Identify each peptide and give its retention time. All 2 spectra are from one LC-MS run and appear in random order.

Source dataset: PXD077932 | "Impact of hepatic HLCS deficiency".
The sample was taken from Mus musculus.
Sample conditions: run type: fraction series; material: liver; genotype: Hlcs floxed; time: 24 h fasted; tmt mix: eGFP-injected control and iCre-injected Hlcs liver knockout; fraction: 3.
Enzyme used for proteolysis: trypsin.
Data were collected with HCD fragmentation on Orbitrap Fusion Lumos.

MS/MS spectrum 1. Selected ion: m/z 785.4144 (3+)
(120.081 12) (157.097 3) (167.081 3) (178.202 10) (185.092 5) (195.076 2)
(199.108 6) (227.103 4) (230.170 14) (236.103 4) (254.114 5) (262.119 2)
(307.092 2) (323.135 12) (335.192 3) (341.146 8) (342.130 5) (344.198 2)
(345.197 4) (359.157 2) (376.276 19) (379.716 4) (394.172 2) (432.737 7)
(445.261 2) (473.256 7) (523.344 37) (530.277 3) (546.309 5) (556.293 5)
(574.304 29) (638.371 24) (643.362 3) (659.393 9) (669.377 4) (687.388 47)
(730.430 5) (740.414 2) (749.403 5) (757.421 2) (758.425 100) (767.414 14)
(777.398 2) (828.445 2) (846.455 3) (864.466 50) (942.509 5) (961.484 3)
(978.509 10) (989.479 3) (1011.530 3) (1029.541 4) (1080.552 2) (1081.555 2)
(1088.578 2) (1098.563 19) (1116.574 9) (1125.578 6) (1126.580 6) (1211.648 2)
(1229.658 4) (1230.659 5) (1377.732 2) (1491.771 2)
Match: [+229.1629]-DQTIAPSSSLFNPEDFK[+229.1629]
Estimated confidence: 0.99
Competing matches: none
Identified fragments:
120.081 imm(F)
157.097 int. PS-CO
167.081 int. PS-H2O
185.092 int. PS
199.108 int. PE-CO
227.103 int. PE
230.170 cleaved tag
262.119 int. FN
323.135 int. NPE-H2O
341.146 int. NPE
342.130 int. PED
345.197 b1
359.157 int. PSSS
376.276 y1
432.737 y5²⁺
445.261 a2
473.256 b2
523.344 y2
546.309 a3
556.293 b3-H2O
574.304 b3
638.371 y3
659.393 a4
669.377 b4-H2O
687.388 b4
730.430 a5
740.414 b5-H2O
749.403 y4-H2O
758.425 b5
767.414 y4
846.455 y5-H2O
864.466 y5
942.509 b7
961.484 y6-NH3
978.509 y6
1011.530 b8-H2O
1029.541 b8
1088.578 a9
1098.563 b9-H2O
1116.574 b9
1125.578 y7
1126.580 y7 iso1
1211.648 b10-H2O
1229.658 b10
1230.659 b10 iso1
Eluted at 66.7 min

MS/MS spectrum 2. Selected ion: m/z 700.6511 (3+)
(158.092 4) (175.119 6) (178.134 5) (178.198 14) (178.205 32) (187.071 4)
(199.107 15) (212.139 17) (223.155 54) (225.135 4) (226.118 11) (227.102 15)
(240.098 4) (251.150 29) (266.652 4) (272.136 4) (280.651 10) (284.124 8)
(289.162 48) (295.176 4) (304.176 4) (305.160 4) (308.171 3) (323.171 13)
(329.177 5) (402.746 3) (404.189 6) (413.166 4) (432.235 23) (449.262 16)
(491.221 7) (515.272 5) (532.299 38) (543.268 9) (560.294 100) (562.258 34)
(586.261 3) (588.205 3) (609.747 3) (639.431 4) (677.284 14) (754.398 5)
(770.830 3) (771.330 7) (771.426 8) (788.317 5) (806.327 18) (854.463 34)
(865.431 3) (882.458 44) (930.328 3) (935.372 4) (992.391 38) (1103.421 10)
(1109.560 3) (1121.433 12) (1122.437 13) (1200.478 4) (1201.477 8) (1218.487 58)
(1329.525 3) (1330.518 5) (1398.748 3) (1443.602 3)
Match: RFQQPPQPEGEEDASDGGR
Estimated confidence: 0.99
Competing matches: none
Identified fragments:
158.092 y1-NH3
175.119 y1
187.071 int. EG
199.107 int. PE-CO
226.118 int. QP
227.102 int. PE
272.136 y3-NH3
280.651 b4²⁺
284.124 int. PEG
289.162 y3
304.176 b2
323.171 int. QPP
329.177 b5²⁺
404.189 y4
413.166 int. PEGE
432.235 b3
491.221 y5
532.299 a4
543.268 b4-NH3
560.294 b4
562.258 y6
609.747 y12²⁺
677.284 y7
754.398 b6
770.830 y15²⁺
788.317 y8-H2O
806.327 y8
854.463 a7
865.431 b7-NH3
882.458 b7
935.372 y9
992.391 y10
1103.421 y11-H2O
1121.433 y11
1122.437 y11 iso1
1200.478 y12-H2O
1218.487 y12
1329.525 y13-NH3
1330.518 y13-NH3 iso1
1443.602 y14
Eluted at 23.0 min